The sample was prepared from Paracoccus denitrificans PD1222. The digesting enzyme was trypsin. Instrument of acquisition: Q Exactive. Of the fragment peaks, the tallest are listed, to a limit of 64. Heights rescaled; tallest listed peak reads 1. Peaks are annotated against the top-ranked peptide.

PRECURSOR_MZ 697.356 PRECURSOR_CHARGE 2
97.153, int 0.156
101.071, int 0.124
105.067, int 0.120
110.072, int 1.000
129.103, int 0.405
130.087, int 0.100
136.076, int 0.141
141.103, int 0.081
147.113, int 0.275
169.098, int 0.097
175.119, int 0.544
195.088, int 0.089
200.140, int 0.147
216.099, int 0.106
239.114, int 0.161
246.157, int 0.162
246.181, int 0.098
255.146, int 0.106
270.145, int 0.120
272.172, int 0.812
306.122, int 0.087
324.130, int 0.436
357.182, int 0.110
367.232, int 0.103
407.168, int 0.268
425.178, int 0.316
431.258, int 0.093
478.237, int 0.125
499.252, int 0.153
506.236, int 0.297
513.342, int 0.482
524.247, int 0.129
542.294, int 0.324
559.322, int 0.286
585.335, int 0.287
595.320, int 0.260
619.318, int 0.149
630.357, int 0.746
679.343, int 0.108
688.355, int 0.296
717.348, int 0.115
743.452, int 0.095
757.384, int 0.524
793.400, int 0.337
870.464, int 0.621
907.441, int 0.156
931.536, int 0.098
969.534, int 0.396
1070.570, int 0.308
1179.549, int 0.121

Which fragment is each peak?
175.12  y1
272.17  y2
585.34  y5
757.38  y7
870.46  y8
969.53  y9
324.13  b3
425.18  b4
524.25  b5
255.15  y2-NH3
595.32  y11-H2O^2+
306.12  b3-H2O
407.17  b4-H2O
506.24  b5-H2O
619.32  b6-H2O
688.36  precursor-H2O^2+
195.09  GH internal
239.11  HT internal
110.07  imm H

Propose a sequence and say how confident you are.
EGHTVIGDIAEPR
Posterior probability: 99%
Alternatives: -

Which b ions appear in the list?
b3, b4 and b5.

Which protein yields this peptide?
Alcohol dehydrogenase, zinc-binding domain protein (Pden_4931, A1BBU7), residues 9 to 21.

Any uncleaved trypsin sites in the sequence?
Missed sites: 0.